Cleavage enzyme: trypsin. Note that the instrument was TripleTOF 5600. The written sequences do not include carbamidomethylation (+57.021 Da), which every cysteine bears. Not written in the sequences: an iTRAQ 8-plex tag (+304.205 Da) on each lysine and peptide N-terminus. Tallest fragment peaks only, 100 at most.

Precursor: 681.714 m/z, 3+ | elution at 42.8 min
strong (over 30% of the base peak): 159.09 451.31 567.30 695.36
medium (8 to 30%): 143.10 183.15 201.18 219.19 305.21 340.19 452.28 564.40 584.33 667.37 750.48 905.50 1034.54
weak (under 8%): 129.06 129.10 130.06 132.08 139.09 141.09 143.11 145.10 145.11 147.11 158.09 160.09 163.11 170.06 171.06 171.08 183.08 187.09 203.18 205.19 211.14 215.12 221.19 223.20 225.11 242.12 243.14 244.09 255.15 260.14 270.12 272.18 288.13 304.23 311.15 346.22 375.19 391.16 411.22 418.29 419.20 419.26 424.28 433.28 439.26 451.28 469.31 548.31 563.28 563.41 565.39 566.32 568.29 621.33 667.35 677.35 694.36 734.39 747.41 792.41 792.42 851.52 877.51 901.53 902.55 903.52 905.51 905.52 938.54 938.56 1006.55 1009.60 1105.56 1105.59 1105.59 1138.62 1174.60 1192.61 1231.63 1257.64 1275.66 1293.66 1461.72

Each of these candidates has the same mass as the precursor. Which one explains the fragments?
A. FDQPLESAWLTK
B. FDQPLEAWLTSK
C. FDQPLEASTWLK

Best fit: C
In terms of matched b and y ions, the counts are 11 for A, 11 for B and 16 for C.

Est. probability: 0.99
Fragment assignments: 695.36 b3, 567.30 b2, 451.31 y1, 159.09 imm(W), 564.40 y2, 452.28 b1, 1034.54 b6, 750.48 y3, 183.15 int. PL-CO, 340.19 int. PLE, 905.50 b5, 667.37 a3, 305.21 intact tag, 792.42 b4, 1174.60 b8-H2O, 211.14 int. PL, 851.52 y4, 938.56 y5, 877.51 a5, 424.28 a1, 677.35 b3-H2O, 1275.66 b9-H2O, 411.22 int. PLEA, 1009.60 y6, 1138.62 y7, 1192.61 b8, 1006.55 a6, 1293.66 b9, 244.09 int. DQ, 1105.59 b7, 1461.72 b10-H2O